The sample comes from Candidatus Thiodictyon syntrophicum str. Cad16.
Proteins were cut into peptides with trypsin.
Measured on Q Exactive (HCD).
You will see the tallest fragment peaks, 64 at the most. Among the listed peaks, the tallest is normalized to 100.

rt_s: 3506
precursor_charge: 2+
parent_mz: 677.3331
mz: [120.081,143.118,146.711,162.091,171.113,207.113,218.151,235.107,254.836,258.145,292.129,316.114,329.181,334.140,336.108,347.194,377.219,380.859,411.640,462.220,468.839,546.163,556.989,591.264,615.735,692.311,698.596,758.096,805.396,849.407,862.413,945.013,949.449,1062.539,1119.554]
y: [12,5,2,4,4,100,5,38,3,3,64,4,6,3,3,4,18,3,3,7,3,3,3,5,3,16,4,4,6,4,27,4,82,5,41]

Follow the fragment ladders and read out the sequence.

From precursor m/z 677.3331 and charge 2+, the neutral mass comes to 1352.652 Da.

Series: y; read from: C-terminus; start: water plus a proton (19.018):
y2 218.151: +199.133 = a gap, perhaps A + K
y3 347.194: +129.043 = E
y4 462.220: +115.026 = D
y5 591.264: +129.044 = E
y6 692.311: +101.047 = T
y7 805.396: +113.085 = L/I
y8 862.413: +57.017 = G
y9 949.449: +87.036 = S
y10 1062.539: +113.090 = L/I
y11 1119.554: +57.015 = G
Taking the last y ion from MH+ leaves 234.10 = a gap, perhaps A + Y, or F + S, or H + P

In the b series, reading runs from the N-terminus and begins at a proton (1.007):
b2 235.107: +234.100 = a gap, perhaps A + Y, or F + S, or H + P
b3 292.129: +57.022 = G

What the steps support is (234.100 Da)GLSGLTEDE(199.133 Da); they leave the rest open. Each L may be isoleucine.

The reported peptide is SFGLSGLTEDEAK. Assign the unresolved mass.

SF weighs 234.100, for the gap of 234.100.
AK weighs 199.132, for the gap of 199.133.
The whole peptide comes to 1352.646 Da, against 1352.652 measured.

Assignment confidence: 0.99
Ion assignments: 218.151 y2, 347.194 y3, 462.220 y4, 591.264 y5, 692.311 y6, 805.396 y7, 862.413 y8, 949.449 y9, 1062.539 y10, 1119.554 y11, 235.107 b2, 292.129 b3, 329.181 y3-H2O, 207.113 a2, 143.118 int GL-CO, 171.113 int GL, 258.145 int GLS, 316.114 int DEA, 120.081 immonium F